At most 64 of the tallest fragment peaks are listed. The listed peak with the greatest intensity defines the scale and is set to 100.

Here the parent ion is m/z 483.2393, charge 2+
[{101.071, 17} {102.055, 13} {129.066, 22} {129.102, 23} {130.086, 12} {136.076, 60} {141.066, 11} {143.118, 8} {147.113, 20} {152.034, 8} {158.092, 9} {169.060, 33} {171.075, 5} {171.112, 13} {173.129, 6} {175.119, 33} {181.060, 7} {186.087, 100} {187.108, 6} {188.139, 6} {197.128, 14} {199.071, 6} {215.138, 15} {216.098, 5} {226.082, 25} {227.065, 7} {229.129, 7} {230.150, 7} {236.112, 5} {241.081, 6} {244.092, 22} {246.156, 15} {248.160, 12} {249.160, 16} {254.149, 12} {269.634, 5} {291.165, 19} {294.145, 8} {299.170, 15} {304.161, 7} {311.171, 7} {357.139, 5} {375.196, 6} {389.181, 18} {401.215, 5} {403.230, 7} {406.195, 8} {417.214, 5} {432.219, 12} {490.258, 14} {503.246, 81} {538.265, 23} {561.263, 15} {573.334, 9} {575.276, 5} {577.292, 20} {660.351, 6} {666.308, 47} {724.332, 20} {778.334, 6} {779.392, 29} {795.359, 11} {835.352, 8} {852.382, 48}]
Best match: LGQEYEAR
Est. probability: 99%
Mods: none
Elemental formula: C41H64N12O15
Theoretical neutral mass: 964.4614 Da
Error: +2.7 ppm
Cleavages seen: 7 of 7
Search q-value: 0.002
Matched peaks:
101.071: Q immonium
102.055: E immonium
136.076: Y immonium
143.118: a2
158.092: y1-NH3
171.112: b2
175.119: y1
229.129: y2-NH3
246.156: y2
269.634: y4²⁺
299.170: b3
375.196: y3
389.181: y6-H2O²⁺
538.265: y4
778.334: y6-NH3
795.359: y6
835.352: y7-NH3
852.382: y7

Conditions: organism=Marchantia polymorpha. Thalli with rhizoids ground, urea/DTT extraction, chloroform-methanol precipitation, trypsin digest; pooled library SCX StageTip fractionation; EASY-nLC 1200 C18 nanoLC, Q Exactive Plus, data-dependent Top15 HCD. Conditions of this sample: run type: fraction series; material: thallus with rhizoids; pooled conditions: Tak-1, Tak-2, Mpfer-1, Mpmri-1; extract: strong cation exchange fractionation; fraction: SCX fraction 5. Digestion of the proteins employed trypsin. Acquisition: HCD on Q Exactive Plus.